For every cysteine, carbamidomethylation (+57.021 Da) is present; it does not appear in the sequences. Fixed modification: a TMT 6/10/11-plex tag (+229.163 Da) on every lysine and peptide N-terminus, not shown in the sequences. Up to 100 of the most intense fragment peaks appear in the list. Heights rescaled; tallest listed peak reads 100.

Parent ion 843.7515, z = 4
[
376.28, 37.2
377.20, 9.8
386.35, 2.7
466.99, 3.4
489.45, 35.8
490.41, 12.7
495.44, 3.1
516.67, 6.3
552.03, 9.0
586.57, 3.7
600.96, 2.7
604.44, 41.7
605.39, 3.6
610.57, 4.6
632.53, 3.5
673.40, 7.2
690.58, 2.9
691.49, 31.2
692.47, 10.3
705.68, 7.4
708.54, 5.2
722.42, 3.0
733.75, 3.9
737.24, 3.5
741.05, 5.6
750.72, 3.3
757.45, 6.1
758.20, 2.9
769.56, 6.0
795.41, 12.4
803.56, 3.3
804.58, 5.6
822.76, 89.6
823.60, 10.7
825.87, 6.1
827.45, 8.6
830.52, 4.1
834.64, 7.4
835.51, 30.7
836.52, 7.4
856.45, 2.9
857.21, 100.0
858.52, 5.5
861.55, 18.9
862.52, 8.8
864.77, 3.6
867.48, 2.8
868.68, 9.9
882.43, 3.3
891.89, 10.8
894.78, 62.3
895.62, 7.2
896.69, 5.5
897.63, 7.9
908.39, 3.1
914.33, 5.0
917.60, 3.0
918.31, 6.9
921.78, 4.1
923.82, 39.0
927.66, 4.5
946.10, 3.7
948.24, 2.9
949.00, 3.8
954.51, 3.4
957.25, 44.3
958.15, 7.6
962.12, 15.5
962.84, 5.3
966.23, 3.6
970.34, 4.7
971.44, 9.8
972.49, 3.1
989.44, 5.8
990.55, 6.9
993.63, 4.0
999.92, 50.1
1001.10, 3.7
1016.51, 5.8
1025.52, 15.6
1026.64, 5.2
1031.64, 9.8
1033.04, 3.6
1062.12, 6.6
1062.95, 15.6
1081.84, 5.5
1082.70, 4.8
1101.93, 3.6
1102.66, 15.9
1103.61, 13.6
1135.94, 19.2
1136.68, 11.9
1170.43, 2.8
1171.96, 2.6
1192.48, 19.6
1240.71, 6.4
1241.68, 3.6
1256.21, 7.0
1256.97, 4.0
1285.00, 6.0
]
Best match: SEYLLPVAPSKPTAPIFLQGLSDLK (confidence 99%)
Chemical formula: C150[13C]12H262N31[15N]3O42
Precursor mass error: +1.3 ppm
Share of listed intensity explained: 42%
Bonds covered: 13 of 24
Species: Homo sapiens
Stretches of unproven order: S1-L4, P6-V7, A8-K11, P12-A14, P15-I16, F17-L18
What each peak is: 376.28 y1 +K; 489.45 y2 +L; 604.44 y3 +D; 691.49 y4 +S; 804.58 y5 +L; 861.55 y6 +G; 722.42 b4; 835.51 b5 +L; 1031.64 b7 +PV; 822.76 b11²⁺; 957.25 b14²⁺ +PTA; 1062.12 b16²⁺ +PI; 1192.48 b18²⁺ +FL; 673.40 y4-H2O; 552.03 y8²⁺ or b8²⁺; 1102.66 y8 or b8; 1135.94 y17²⁺ or b17²⁺; 377.20 y1 13C; 490.41 y2 13C; 605.39 y3 13C; 692.47 y4 13C; 836.52 b5 13C; 862.52 y6 13C

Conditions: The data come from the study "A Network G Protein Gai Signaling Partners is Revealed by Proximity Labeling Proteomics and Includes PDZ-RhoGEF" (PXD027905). This sample is of Homo sapiens origin. Enzyme: trypsin. Fragmentation: CID; instrument: Orbitrap Fusion. MS2 resolution: low (0.5 m/z tolerance).